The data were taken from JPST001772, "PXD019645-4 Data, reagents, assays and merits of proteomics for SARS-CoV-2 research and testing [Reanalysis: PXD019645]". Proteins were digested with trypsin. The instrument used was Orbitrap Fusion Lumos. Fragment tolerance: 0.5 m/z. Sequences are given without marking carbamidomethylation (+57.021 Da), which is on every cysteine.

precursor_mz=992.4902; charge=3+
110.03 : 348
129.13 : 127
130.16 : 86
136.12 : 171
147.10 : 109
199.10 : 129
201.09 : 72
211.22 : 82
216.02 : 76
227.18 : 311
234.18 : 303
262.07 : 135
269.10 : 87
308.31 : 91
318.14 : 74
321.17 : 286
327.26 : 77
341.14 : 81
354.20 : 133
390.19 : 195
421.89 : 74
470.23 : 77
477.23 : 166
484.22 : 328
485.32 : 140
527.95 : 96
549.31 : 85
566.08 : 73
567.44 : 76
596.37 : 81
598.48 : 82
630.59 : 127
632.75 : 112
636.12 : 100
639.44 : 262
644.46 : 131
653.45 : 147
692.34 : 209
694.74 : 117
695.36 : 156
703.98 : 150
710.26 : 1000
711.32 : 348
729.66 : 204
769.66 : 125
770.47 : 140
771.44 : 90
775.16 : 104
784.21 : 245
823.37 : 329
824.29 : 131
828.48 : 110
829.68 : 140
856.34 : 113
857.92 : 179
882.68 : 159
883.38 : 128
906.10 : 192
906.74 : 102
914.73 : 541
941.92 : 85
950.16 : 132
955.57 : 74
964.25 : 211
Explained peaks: 147.10 -> y(1), 234.18 -> y(2), 321.17 -> y(3), 484.22 -> y(4), 710.26 -> y(6), 823.37 -> y(7), 269.10 -> b(3), 770.47 -> b(7), 883.38 -> b(8), 653.45 -> b(12)++, 703.98 -> b(13)++, 964.25 -> b(17)++, 129.13 -> y(1)-H2O, 216.02 -> y(2)-H2O, 692.34 -> y(6)-H2O, 914.73 -> b(16)++ or b(24)+++, 110.03 -> imm H, 136.12 -> imm Y, 485.32 -> y(4) iso1, 711.32 -> y(6) iso1, 771.44 -> b(7) iso1, 824.29 -> y(7) iso1
ID: NGPDTERLPTSHTCFNVLLLPEYSSK
Assignment confidence: very high, 99%
PTMs: only the fixed ones | Calculated mass: 2974.4495 Da | Intensity explained: 51% | Bonds covered: 12 of 25 | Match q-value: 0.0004 | Precursor neutral mass: 2974.449 Da